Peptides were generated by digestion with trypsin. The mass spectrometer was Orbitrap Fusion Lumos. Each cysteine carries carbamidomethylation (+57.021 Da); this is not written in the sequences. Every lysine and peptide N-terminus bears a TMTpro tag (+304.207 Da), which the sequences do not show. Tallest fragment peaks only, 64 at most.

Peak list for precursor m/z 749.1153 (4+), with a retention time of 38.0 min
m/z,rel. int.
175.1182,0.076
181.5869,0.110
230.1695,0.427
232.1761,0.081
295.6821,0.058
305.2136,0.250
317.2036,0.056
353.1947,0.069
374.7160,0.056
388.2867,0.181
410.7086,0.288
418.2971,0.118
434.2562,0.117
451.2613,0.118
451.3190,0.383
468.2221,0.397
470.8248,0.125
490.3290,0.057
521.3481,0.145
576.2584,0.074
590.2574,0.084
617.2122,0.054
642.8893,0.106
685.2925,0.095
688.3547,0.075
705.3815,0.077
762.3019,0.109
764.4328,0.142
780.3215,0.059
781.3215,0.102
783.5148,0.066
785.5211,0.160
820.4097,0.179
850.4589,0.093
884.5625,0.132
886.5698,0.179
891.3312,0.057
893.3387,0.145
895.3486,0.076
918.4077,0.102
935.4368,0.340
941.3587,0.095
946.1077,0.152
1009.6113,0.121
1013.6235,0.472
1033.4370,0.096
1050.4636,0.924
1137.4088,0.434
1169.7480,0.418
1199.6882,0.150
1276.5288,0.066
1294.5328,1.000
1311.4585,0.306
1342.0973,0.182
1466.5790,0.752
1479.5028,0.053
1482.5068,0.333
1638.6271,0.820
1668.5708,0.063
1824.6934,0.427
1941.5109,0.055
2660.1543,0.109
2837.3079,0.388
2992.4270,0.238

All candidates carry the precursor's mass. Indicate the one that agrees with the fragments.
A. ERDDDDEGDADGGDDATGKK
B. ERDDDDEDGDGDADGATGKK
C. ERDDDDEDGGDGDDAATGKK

Result: B, ERDDDDEDGDGDADGATGKK. Matched ions (b and y): 14 for A, 23 for B and 17 for C.

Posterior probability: 0.99
Peak annotations:
295.6821  b2(2+)
305.2136  whole tag
353.1947  b3(2+)
410.7086  b4(2+)
434.2562  b1
451.3190  y1
468.2221  b5(2+)
470.8248  y3(2+)
490.3290  int. GK
521.3481  y4(2+)
590.2574  b7(2+)
642.8893  y7(2+)
688.3547  b3-17
705.3815  b3
762.3019  b11(2+)
764.4328  y10(2+)
820.4097  b4
850.4589  y12(2+)
918.4077  b5-17
935.4368  b5
941.3587  b15(2+)
1033.4370  b6-17
1050.4636  b6
1169.7480  y6
1276.5288  b8-18
1294.5328  b8
1466.5790  b10
1638.6271  b12
1824.6934  b14